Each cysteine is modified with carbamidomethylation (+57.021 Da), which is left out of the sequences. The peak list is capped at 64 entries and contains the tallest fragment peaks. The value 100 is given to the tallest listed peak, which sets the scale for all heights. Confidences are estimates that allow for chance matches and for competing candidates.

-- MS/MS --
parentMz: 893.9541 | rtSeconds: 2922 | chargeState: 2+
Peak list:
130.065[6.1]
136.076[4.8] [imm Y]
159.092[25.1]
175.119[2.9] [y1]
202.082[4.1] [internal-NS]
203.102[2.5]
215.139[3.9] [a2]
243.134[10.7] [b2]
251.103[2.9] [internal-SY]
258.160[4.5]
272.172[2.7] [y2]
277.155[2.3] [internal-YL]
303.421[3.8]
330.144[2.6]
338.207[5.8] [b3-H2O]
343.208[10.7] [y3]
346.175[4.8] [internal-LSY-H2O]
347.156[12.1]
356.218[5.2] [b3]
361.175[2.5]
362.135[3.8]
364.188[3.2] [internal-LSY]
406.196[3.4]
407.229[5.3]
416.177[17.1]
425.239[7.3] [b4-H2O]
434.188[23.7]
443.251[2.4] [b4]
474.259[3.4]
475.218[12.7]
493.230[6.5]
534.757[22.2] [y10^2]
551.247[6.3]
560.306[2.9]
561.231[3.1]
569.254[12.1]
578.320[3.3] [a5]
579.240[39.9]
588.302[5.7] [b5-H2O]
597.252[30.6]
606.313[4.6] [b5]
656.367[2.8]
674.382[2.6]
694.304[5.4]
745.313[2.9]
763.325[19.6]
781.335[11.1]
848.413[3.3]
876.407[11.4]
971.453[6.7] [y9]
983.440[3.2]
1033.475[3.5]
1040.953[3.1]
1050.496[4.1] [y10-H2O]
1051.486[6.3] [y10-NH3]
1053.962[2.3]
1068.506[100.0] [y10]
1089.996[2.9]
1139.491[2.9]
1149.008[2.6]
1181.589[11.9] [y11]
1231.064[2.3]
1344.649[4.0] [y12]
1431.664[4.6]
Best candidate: ELLSYLPPNNSTDAPR
Estimated probability: 0.99
PTMs: none
Calculated monoisotopic mass: 1785.8897 Da
Precursor error: +2.2 ppm
Bonds covered: 9 of 15
Taxon: Mycobacterium tuberculosis
Precursor neutral mass: 1785.894 Da

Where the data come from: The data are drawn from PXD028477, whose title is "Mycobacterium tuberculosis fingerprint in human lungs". The study's record names Homo sapiens and Mycobacterium tuberculosis H37Rv. Experimental condition: material: exhaled breath condensate; extract: total protein, trypsin digest. Protease: trypsin. Tandem mass spectra were obtained on Q Exactive HF-X.